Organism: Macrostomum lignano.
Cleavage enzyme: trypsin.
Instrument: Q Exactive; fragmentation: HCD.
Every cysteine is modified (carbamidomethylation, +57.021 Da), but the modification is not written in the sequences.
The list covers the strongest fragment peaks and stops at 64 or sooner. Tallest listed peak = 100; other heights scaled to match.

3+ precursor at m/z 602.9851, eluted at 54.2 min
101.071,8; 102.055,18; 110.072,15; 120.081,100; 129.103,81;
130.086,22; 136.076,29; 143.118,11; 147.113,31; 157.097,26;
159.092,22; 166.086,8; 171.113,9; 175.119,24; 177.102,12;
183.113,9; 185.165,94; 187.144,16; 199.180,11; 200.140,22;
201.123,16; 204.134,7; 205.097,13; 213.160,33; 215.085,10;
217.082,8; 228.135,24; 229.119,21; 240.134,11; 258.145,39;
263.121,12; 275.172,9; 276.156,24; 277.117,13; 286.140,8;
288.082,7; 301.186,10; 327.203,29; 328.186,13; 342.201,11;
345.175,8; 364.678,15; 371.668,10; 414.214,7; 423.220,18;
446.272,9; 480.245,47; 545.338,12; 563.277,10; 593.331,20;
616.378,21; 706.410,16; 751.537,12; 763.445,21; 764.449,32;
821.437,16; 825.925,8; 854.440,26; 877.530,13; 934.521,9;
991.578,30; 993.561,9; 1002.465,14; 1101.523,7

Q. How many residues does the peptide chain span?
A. The peptide has 16 residues.

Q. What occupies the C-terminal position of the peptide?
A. Lysine, written K.

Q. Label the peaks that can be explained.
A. y1 +K 147.113 | y2 +E 276.156 | y3 +F 423.220 | y4 +G 480.245 | y5 +L 593.331 | y6 +L 706.410 | y7 +D 821.437 | y8 +L 934.521 | y14 2+ 825.925 | y15 2+ +G 854.440 | b2 +VG 157.097 | b3 +T 258.145 | b10 1101.523 | y1-NH3 130.086 | b3-H2O 240.134 | b7-H2O 2+ 371.668 | a2 129.103 | int(LG-CO) 143.118 | int(LG) 171.113 | int(GF-CO) 177.102 | int(LD-CO) 201.123 | int(GF) 205.097 | int(LD) 229.119 | int(FE) 277.117 | int(ILD) 342.201 | imm E 102.055 | imm F 120.081

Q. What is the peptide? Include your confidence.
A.
- VGTGCREILDLLGFEK, 99%
Apparently also in the isolation window: VLNLFAVTGIR [z=2] - y1 175.119 | b2 213.160 | b3 327.203 | y4 446.272 | y5 545.338 | y6 616.378 | y7 763.445